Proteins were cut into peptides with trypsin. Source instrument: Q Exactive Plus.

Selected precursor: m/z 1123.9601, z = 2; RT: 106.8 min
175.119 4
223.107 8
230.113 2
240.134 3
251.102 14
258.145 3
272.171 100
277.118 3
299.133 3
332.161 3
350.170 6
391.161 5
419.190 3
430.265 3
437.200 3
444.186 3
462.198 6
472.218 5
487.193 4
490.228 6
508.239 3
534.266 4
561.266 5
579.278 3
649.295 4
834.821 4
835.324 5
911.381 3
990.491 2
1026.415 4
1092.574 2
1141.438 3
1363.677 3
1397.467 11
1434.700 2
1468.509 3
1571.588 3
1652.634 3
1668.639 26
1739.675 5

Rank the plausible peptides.
SYVSAAPSNNDDDFDDFDPR, probability 99%

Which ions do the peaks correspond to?
y1 at 175.119; y2 at 272.171; y4 at 534.266; y5 at 649.295; y7 at 911.381; y8 at 1026.415; y9 at 1141.438; y13 at 1571.588; y14 at 1668.639; y14²⁺ at 834.821; y15 at 1739.675; b2 at 251.102; b3 at 350.170; b4 at 437.200; b5 at 508.239; b6 at 579.278; b3-H2O at 332.161; b4-H2O at 419.190; b5-H2O at 490.228; b6-H2O at 561.266; a2 at 223.107; int. SAA at 230.113; int. AAP at 240.134; int. VSA at 258.145; int. PSN at 299.133; y14²⁺+i at 835.324